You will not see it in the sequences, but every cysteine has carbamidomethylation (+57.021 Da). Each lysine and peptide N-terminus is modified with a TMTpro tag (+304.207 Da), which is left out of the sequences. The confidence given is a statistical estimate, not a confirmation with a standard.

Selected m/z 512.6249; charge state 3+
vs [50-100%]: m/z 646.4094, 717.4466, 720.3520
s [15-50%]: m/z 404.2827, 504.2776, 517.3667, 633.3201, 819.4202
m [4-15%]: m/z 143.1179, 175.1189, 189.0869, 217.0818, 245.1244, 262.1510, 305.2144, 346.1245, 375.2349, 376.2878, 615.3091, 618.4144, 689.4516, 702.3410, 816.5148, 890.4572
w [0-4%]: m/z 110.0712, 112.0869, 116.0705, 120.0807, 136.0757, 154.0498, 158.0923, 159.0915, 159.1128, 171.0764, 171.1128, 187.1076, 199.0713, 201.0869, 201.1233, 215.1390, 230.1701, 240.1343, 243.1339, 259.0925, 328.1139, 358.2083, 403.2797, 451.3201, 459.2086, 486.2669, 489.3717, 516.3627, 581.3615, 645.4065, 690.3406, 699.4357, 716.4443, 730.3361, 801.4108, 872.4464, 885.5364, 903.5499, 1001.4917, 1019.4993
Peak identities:
y1+ +R: 175.12
y2+ +S: 262.15
y3+ +L: 375.23
y4+ +E: 504.28
y5+ +E: 633.32
y6+ +S: 720.35
y7+ +V: 819.42
y8+ +A: 890.46
y9+ +E: 1019.50
b1+ +V: 404.28
b2+ +I: 517.37
b3+ +E: 646.41
b4+ +A: 717.45
b5+ +V: 816.51
b6+ +S: 903.55
y1-NH3+: 158.09
y2-NH3+: 245.12
y3-NH3+: 358.21
y4-H2O+: 486.27
y5-H2O+: 615.31
y6-H2O+: 702.34
y7-H2O+: 801.41
y8-H2O+: 872.45
y9-H2O+: 1001.49
b4-H2O+: 699.44
b6-H2O+: 885.54
a1+: 376.29
a2+: 489.37
a3+: 618.41
a4+: 689.45
int. AV-CO: 143.12
int. VS-CO: 159.11
int. AV: 171.11
int. VS: 187.11
int. SE-CO: 189.09
int. SE-H2O: 199.07
int. EA: 201.09
int. LS: 201.12
int. IE-CO: 215.14
int. SE: 217.08
int. IE: 243.13
int. EE: 259.09
int. SEE-H2O: 328.11
int. SEE: 346.12
int. SEEL: 459.21
imm(R-NH3): 112.09
cleaved tag: 305.21
Peptide call: VIEAVSEELSR [0.99]
Mods: only the fixed ones; Elemental formula: C60[13C]7H115N15[15N]2O23; Mass error: +0.1 ppm; Intensity explained: 95%; Bonds covered: 10 of 10; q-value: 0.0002; Protein match: Exocyst complex component 2 (Exoc2, O54921); Residues: 828-838; Precursor neutral mass: 1534.853 Da; Order not shown by the fragments: none

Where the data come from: Organism(s): Rattus norvegicus. Sample details: material: hippocampus; time: young adult (8 weeks old at start); tmt mix: ethanol gavage and water gavage rats; fraction: 21. Digestion enzyme: trypsin. Which instrument? Q Exactive HF.